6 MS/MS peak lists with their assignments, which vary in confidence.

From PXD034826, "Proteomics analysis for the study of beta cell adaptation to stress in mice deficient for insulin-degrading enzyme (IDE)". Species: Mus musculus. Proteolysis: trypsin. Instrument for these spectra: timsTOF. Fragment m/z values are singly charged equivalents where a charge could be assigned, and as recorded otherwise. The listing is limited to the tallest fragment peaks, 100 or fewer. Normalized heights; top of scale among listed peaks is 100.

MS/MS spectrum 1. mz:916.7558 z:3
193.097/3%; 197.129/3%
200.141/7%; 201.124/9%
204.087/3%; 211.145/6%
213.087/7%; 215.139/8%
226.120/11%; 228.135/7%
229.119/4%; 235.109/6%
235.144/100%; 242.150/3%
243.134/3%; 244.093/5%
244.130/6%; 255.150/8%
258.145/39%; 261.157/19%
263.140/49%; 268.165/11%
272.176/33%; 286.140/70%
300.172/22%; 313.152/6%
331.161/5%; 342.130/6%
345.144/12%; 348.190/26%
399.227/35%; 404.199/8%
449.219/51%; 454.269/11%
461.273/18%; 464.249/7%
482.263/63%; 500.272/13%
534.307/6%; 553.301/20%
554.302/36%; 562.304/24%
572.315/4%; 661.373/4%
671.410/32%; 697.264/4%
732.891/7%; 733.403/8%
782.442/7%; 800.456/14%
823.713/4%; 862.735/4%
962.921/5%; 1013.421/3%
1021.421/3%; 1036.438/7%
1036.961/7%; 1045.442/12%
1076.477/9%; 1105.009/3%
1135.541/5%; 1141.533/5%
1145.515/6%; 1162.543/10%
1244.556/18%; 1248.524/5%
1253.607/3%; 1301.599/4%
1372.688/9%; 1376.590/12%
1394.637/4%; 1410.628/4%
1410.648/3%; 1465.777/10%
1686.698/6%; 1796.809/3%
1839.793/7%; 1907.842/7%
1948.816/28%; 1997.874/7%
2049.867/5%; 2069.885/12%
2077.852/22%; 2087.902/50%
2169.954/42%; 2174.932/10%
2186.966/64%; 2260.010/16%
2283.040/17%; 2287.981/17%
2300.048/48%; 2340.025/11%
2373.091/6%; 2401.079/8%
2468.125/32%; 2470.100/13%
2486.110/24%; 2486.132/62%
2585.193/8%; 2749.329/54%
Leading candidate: YVWLVYEQEQPLSC(cam)DEPILSNK with a calcium ion in place of two protons (+37.947 Da); the site is not settled, good, 90%
Fragment ions:
261.157,y(2)
348.190,y(3)
461.273,y(4)
671.410,y(6)
800.456,y(7)
1162.543,y(10)
1372.688,y(12)
962.921,y(16) 2+
2087.902,y(17)
2186.966,y(18)
2300.048,y(19)
2486.132,y(20)
2585.193,y(21)
263.140,b(2)
449.219,b(3)
562.304,b(4)
661.373,b(5)
1248.524,b(9)
1376.590,b(10)
1948.816,b(15)
2077.852,b(16)
2174.932,b(17)
2287.981,b(18)
2401.079,b(19)
244.130,y(2)-NH3
331.161,y(3)-NH3
782.442,y(7)-H2O
1145.515,y(10)-NH3
2069.885,y(17)-H2O
2169.954,y(18)-NH3
2283.040,y(19)-NH3
1141.533,y(19)-H2O 2+
2468.125,y(20)-H2O
2470.100,b(20)-H2O
235.144,a(2)
534.307,a(4)
2049.867,a(16)
2260.010,a(18)
2373.091,a(19)
201.124,int. LS
211.145,int. PL
226.120,int. QP
272.176,int. WL-CO
300.172,int. WL
342.130,int. DEP

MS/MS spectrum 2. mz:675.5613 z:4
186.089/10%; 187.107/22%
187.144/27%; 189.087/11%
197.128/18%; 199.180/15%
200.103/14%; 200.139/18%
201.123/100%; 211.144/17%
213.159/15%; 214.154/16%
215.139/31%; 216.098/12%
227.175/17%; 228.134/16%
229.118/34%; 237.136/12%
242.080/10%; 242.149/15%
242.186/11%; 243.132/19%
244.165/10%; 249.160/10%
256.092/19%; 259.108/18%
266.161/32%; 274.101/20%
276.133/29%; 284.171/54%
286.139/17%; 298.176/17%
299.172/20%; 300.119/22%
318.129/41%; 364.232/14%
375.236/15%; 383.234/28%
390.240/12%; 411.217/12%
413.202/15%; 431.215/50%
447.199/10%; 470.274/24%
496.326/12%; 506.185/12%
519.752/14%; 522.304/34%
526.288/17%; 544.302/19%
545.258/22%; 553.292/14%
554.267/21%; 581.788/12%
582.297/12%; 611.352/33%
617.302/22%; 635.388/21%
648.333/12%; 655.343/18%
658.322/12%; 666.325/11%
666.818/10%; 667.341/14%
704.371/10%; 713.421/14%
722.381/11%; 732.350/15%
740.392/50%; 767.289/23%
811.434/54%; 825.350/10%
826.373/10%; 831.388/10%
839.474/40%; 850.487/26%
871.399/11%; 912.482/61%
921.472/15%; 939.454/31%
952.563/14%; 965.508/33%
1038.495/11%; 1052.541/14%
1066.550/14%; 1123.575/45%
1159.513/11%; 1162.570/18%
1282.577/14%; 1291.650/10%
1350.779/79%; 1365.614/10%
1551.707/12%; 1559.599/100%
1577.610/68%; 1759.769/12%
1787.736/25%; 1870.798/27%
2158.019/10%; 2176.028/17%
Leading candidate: FQDDPDGLHQLDGTPLTAEDIVHK + a potassium ion in place of a proton (+37.956 Da) (site open), tentative, 40% or another sequence or form, tentative, 60%
Fragment ions:
284.171,y(2)
383.234,y(3)
496.326,y(4)
611.352,y(5)
740.392,y(6)
811.434,y(7)
912.482,y(8)
276.133,b(2)
506.185,b(4)
1577.610,b(14)
1787.736,b(16)
266.161,y(2)-H2O
722.381,y(6)-H2O
553.292,y(10)-NH3 2+
2176.028,y(20)-H2O
259.108,b(2)-NH3
1559.599,b(14)-H2O
1870.798,b(17)-H2O
1759.769,a(16)
286.139,int. DGL

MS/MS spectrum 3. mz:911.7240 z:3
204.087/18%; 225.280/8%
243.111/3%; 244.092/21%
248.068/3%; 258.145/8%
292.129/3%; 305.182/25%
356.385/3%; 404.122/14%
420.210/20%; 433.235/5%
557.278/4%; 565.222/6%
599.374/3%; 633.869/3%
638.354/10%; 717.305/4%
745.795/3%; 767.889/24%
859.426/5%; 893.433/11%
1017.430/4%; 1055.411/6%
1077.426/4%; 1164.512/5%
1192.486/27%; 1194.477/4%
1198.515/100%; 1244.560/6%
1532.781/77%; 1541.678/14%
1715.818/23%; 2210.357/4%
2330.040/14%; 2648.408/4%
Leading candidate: DQC(cam)PGDRPEHPEAGGIYHC(cam)HN(deam)SAK, good, 90%
Mods: carbamidomethylation on C3, carbamidomethylation on C19 and deamidation on N21
Calculated mass: 2732.1456 Da
Cleavages seen: 10 of 23
Fragment ions:
305.182,y(3)
420.210,y(4)
557.278,y(5)
717.305,y(6)
1017.430,y(8)
1244.560,y(11)
1541.678,y(14)
2330.040,y(21)
244.092,b(2)
404.122,b(3)
1055.411,b(9)
1192.486,b(10)

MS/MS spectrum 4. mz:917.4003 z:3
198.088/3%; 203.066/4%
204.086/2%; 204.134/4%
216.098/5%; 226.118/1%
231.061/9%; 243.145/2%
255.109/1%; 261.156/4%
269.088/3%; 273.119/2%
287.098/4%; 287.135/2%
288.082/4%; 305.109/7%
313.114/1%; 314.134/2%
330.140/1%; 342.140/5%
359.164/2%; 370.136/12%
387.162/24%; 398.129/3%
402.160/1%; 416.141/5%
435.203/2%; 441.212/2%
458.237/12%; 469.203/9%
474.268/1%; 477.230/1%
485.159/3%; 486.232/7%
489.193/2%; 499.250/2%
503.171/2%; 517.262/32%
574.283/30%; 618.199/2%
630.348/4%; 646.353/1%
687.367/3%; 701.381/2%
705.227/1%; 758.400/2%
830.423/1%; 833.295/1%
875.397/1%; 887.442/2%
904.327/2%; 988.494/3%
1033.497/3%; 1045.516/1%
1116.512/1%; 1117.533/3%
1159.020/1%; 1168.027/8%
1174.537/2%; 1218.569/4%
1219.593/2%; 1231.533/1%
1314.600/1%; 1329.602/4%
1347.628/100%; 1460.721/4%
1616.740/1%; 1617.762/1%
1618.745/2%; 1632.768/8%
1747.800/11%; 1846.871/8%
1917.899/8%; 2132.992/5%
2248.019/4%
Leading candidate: DDGQSDSQAVDGDGK(cam)TEASEALPSEGK, tentative, 60% or DDGQSDSQAVDGD(cam)GKTEASEALPSEGK, speculative, 10% or another sequence or form, speculative, 30%
Localization is not certain.
Fragment ions (first sequence):
204.134,y(2)
517.262,y(5)
630.348,y(6)
701.381,y(7)
830.423,y(8)
988.494,y(10)
1117.533,y(11)
1460.721,y(14)
1632.768,y(16)
1747.800,y(17)
1846.871,y(18)
1917.899,y(19)
2132.992,y(21)
2248.019,y(22)
1168.027,y(23) 2+
231.061,b(2)
288.082,b(3)
416.141,b(4)
503.171,b(5)
618.199,b(6)
705.227,b(7)
833.295,b(8)
904.327,b(9)
499.250,y(5)-H2O
486.232,y(10)-NH3 2+
1159.020,y(23)-H2O 2+
398.129,b(4)-H2O
485.159,b(5)-H2O
203.066,a(2)
255.109,int. GQS-H2O
273.119,int. GQS
287.135,int. SQA
314.134,int. PSE
402.160,int. DSQA

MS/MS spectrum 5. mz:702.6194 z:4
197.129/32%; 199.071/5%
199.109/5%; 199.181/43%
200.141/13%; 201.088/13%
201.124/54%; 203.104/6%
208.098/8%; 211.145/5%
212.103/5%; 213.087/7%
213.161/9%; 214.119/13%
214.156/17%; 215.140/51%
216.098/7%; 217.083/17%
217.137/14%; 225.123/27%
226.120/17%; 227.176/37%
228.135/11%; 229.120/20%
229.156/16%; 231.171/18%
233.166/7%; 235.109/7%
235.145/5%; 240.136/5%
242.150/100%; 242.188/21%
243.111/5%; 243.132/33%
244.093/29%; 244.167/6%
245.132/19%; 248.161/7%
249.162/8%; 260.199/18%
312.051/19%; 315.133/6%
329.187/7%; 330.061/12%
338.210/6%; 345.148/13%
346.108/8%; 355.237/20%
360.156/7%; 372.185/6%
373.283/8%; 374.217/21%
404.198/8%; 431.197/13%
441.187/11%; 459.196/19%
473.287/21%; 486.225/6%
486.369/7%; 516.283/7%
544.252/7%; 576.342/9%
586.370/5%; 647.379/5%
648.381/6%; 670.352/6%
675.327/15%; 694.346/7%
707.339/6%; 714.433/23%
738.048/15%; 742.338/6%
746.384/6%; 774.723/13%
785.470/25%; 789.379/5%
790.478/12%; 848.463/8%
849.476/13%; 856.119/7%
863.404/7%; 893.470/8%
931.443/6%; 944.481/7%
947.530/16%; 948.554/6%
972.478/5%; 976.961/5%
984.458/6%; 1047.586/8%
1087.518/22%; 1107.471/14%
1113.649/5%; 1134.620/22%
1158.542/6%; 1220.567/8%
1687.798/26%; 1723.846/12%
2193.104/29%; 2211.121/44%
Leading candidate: LQLLEPFDKWDGKDLEDLQILIK with a calcium ion in place of two protons (+37.947 Da) (unlocalised), tentative, 40% or another sequence or form, tentative, 60%
Fragment ions:
260.199,y(2)
373.283,y(3)
486.369,y(4)
2211.121,y(18)
856.119,y(21) 3+
242.150,b(2)
355.237,b(3)
242.188,y(2)-H2O
2193.104,y(18)-H2O
225.123,b(2)-NH3
338.210,b(3)-NH3
214.156,a(2)
360.156,int. PFD
486.225,int. EDLQ

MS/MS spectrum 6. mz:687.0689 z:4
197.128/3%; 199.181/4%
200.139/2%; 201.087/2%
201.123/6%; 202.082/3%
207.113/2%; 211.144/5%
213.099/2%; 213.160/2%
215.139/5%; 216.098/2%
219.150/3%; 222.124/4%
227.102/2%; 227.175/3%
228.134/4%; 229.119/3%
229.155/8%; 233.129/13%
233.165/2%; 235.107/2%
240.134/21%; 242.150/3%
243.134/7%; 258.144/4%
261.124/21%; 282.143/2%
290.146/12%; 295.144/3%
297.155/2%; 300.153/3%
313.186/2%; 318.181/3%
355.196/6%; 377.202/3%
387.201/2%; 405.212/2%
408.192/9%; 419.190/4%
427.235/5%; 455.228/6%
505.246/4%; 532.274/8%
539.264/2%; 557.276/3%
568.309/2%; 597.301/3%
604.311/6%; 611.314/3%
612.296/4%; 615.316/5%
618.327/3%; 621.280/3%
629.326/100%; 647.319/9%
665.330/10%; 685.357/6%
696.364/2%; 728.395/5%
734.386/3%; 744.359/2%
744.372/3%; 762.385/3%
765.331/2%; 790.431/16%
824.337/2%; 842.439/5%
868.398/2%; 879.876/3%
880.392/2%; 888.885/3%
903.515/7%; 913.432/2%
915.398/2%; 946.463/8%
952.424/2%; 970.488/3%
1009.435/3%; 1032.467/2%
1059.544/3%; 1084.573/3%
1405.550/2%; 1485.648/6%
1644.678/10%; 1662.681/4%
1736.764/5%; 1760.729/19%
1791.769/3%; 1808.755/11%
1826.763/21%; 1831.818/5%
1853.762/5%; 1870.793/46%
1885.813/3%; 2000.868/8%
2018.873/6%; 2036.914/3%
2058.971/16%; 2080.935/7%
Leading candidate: EKPYFPIPEDC(cam)TFIQNVPLEDR, carrying a calcium ion in place of two protons (+37.947 Da) at an undetermined site, good, 90%
Fragment ions:
290.146,y(2)
419.190,y(3)
532.274,y(4)
629.326,y(5)
728.395,y(6)
842.439,y(7)
970.488,y(8)
1870.793,y(15)
2080.935,y(17)
258.144,b(2)
355.196,b(3)
665.330,b(5)
762.385,b(6)
1662.681,b(13)
952.424,b(15) 2+
1009.435,b(16) 2+
611.314,y(5)-H2O
612.296,y(5)-NH3
1853.762,y(15)-NH3
1032.467,y(17)-NH3 2+
240.134,b(2)-H2O
647.319,b(5)-H2O
744.372,b(6)-H2O
879.876,b(14)-NH3 2+
1885.813,b(15)-H2O
734.386,a(6)
197.128,int. VP
211.144,int. PI
215.139,int. LE-CO
227.102,int. PE
233.129,int. PY-CO
242.150,int. IQ
243.134,int. LE
261.124,int. PY
408.192,int. PYF
505.246,int. PYFP
618.327,int. PYFPI